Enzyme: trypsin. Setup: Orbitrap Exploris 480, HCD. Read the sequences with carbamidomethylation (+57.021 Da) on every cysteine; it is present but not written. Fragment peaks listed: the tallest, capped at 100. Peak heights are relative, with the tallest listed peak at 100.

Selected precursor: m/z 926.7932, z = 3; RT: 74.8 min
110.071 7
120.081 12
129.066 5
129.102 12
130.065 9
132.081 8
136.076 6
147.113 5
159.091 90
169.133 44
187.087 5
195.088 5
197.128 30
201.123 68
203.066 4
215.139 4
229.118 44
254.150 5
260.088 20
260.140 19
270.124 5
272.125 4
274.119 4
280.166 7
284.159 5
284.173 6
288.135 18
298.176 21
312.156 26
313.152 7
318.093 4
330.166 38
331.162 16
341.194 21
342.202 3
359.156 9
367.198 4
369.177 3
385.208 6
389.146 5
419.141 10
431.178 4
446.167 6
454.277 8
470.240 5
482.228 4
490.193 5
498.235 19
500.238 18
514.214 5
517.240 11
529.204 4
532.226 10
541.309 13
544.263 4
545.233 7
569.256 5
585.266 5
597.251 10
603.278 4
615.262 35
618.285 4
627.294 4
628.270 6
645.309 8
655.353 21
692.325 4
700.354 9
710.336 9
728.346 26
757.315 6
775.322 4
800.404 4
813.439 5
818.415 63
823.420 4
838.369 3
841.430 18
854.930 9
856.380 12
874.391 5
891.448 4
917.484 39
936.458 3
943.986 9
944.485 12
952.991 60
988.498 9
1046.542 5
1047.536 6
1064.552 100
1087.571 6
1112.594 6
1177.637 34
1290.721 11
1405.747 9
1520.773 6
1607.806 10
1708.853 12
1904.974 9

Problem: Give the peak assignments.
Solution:
147.11 y1
284.17 y2
341.19 y3
454.28 y4
541.31 y5
655.35 y6
818.42 y7
917.48 y8
1064.55 y9
1177.64 y10
1290.72 y11
1405.75 y12
1520.77 y13
1607.81 y14
1708.85 y15
854.93 y15++
1904.97 y17
952.99 y17++
229.12 b2
330.17 b3
603.28 b5
775.32 b7
874.39 b8
129.10 y1-H2O
800.40 y7-H2O
1046.54 y9-H2O
943.99 y17-H2O++
944.49 y17-NH3++
312.16 b3-H2O
498.24 b4-H2O
585.27 b5-H2O
757.32 b7-H2O
856.38 b8-H2O
201.12 a2
169.13 int. VP-CO
195.09 int. GH
197.13 int. VP
203.07 int. SD
215.14 int. LT
254.15 int. GVP
260.09 int. SDG
260.14 int. TW-CO
270.12 int. TW-H2O
272.13 int. DGV
274.12 int. WS
280.17 int. PVT-H2O
288.14 int. TW
298.18 int. PVT
318.09 int. SDD
342.20 int. DLI
359.16 int. SDGV
369.18 int. DGVP
385.21 int. PVTS
389.15 int. WSD
419.14 int. TSDD
431.18 int. SDDL
446.17 int. WSDG
490.19 int. TWSD
500.24 int. PVTSD
615.26 int. PVTSDD
110.07 imm. H
120.08 imm. F
136.08 imm. Y
159.09 imm. W
1047.54 y9-H2O iso1

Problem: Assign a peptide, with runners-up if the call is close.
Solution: DLTWSDGVPVTSDDLIFVYNSIGHK [confident, 99%]

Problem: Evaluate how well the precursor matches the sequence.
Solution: The calculated m/z is 926.7922, so the error is +1.1 ppm.

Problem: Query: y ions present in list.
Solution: y1, y2, y3, y4, y5, y6, y7, y8, y9, y10, y11, y12, y13, y14, y15 and y17.

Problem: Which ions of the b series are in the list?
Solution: b2, b3, b5, b7 and b8.

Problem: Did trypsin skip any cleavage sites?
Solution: It has none.